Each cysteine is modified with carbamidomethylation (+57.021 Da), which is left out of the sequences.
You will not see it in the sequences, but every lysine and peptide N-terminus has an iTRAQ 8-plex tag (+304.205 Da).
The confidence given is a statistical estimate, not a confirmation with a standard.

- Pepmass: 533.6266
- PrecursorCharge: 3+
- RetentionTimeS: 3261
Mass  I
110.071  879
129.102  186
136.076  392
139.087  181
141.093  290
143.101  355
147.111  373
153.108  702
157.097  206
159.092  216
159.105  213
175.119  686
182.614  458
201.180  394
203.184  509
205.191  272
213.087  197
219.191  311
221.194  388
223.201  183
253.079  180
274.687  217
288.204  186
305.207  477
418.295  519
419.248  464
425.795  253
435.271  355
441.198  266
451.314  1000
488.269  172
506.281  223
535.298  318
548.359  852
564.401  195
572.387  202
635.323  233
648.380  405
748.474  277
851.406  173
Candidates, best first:
#1 NSETDSIIFIR - high
Calculated mass: 1597.8618 Da
Share of listed intensity explained: 27%
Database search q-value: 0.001
Measured neutral mass: 1597.858 Da
Fragment assignments: [(175.119, "y1"), (274.687, "y4(2+)"), (288.204, "y2"), (419.248, "b1"), (435.271, "y3"), (488.269, "b2-H2O"), (506.281, "b2"), (548.359, "y4"), (635.323, "b3"), (748.474, "y6"), (851.406, "b5")]

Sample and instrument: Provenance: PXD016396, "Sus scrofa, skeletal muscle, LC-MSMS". Derived from Sus scrofa domesticus. Experimental condition: run type: fraction series; strain: Duroc x Landrace x Large White crossbred; material: longissimus dorsi skeletal muscle; multiplexed diets: control (1.31% lysine), lysine deficiency (0.83% lysine), lysine rescue, pooled reference; fraction: 14. Peptides were produced with trypsin as the protease. The mass spectrometer used was Orbitrap Fusion, with HCD as the fragmentation method.